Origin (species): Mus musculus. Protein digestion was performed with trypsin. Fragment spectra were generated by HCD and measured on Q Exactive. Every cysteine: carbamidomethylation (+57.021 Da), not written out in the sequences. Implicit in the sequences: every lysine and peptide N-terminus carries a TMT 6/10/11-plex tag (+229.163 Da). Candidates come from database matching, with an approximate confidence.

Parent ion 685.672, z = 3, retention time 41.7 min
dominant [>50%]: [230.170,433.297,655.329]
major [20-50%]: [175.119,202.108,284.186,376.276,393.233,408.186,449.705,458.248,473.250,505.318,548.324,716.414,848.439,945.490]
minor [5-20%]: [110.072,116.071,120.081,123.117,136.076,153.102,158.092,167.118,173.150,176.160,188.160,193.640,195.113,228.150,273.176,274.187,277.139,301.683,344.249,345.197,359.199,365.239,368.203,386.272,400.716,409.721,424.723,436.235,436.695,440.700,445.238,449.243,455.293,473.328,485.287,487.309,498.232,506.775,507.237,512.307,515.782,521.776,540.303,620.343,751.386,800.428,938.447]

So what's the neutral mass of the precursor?
2053.994 Da, from (m/z − 1.00728) × 3.

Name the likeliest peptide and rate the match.
#1 RS[Phospho]FDTPPPPMDEK: 0.98

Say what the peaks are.
| m/z | ion |
|---|---|
| 120.081 | F immonium |
| 193.640 | b1²⁺ |
| 228.150 | b2-H3PO4²⁺ |
| 230.170 | whole tag |
| 277.139 | b2²⁺ |
| 301.683 | b3-H3PO4²⁺ |
| 359.199 | b4-H3PO4²⁺ |
| 376.276 | y1 |
| 386.272 | b1 |
| 408.186 | b4²⁺ |
| 409.721 | b5-H3PO4²⁺ |
| 424.723 | y5²⁺ |
| 449.705 | b5-H2O²⁺ |
| 455.293 | b2-H3PO4 |
| 458.248 | b6-H3PO4²⁺ |
| 473.250 | y6²⁺ |
| 487.309 | y2-H2O |
| 498.232 | b6-H2O²⁺ |
| 505.318 | y2 |
| 506.775 | b7-H3PO4²⁺ |
| 507.237 | b6²⁺ |
| 521.776 | y7²⁺ |
| 620.343 | y3 |
| 751.386 | y4 |
| 848.439 | y5 |
| 945.490 | y6 |

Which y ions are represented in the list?
y1, y2, y3, y4, y5, y6 and y7.

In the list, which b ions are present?
b1, b2, b4 and b6.

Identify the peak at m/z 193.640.
The signal at m/z 193.640 is annotated b1²⁺: the first residue (R), charge 2+.

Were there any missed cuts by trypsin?
Uncut after R1; total 1.